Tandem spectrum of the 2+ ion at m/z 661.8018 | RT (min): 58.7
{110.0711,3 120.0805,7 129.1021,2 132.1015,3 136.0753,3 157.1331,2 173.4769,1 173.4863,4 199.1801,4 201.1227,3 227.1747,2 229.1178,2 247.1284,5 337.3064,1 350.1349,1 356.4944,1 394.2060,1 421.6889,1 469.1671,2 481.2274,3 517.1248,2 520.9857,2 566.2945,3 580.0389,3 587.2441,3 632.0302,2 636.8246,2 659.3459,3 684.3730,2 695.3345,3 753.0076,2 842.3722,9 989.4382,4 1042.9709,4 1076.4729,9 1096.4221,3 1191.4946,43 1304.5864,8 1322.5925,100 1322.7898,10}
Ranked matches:
1. LISHDEM[Oxidation]FSDI | near certain, 99%
PTMs: oxidation on M7 | Precursor mass error: +2.3 ppm | Bond coverage: 7 of 10 | Protein match: Translationally-controlled tumor protein (TPT1, P13693) | Protein's organism: Homo sapiens | Measured neutral mass: 1321.589 Da | Order taken from the database: S3-D5
Ions assigned:
- y(1), 132.1015
- y(2), 247.1284
- y(4), 481.2274
- y(9), 1096.4221
- b(2), 227.1747
- b(5), 566.2945
- b(6), 695.3345
- b(7), 842.3722
- b(7)++, 421.6889
- b(8), 989.4382
- b(9), 1076.4729
- b(10), 1191.4946
- y(2)-H2O, 229.1178
- b(10)-H2O++, 587.2441
- a(2), 199.1801
- p, 1322.5925
- int. FSD, 350.1349
- int. SHDE, 469.1671
- imm(H), 110.0711
- imm(F), 120.0805

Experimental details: Biological source: Homo sapiens. No protease step here; the peptides were measured undigested. Acquisition was done on Orbitrap Fusion.